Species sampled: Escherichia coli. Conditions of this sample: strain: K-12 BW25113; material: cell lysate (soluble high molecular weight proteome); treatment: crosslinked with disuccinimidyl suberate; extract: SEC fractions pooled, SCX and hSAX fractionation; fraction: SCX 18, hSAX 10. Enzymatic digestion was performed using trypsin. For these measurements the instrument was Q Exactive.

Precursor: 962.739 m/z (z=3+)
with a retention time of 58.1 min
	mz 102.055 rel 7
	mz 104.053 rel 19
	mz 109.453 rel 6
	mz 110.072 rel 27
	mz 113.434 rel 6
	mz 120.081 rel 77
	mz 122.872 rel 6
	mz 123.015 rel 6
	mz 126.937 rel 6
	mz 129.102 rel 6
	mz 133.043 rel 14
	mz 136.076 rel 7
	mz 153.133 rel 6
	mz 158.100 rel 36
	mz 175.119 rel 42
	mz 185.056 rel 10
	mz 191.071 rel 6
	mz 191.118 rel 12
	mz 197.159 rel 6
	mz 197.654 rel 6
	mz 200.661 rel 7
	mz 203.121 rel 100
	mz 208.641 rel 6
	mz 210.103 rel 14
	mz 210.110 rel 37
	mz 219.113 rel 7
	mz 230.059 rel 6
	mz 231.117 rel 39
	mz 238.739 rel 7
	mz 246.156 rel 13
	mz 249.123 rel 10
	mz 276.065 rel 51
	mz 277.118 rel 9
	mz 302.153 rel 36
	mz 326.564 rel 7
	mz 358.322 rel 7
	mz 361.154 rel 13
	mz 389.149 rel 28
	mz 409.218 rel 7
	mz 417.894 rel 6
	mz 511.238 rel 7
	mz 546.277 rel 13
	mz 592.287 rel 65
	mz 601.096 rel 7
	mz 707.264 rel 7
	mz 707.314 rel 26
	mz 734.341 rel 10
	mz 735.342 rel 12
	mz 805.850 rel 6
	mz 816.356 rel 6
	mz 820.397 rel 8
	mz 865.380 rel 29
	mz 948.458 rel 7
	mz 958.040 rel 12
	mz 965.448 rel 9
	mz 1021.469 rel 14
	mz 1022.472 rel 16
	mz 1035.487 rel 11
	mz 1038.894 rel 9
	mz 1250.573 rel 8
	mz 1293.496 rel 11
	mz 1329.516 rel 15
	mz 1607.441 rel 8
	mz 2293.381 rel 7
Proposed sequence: C[+57.0215]DLM[+15.9949]TNM[+15.9949]VFEFTDTQGVMGMHYAR (fairly confident)
Modified residues: carbamidomethylation on C1, oxidation on M4 and oxidation on M7 | Elemental formula: C121H184N32O40S5 | Calculated mass: 2885.1951 Da | Share of listed intensity explained: 39% | From protein: Glycine--tRNA ligase beta subunit (glyS, P67031) | Organism: Escherichia coli | Measured neutral mass: 2885.195 Da | Order not fixed by the main ion series: C1-D2, M4-D13, T14-Q15, G16-V17, G19-M20
Peak labels:
- 175.12: y1+
- 246.16: y2+
- 409.22: y3+
- 546.28: y4+
- 734.34: y6+
- 865.38: y7+
- 1021.47: y9+
- 511.24: y9++
- 1250.57: y11+
- 276.07: b2+
- 389.15: b3+
- 133.04: a1+
- 361.15: a3+
- 102.06: immonium E
- 104.05: immonium M
- 110.07: immonium H
- 120.08: immonium F
- 136.08: immonium Y
- 1022.47: y9+ isotope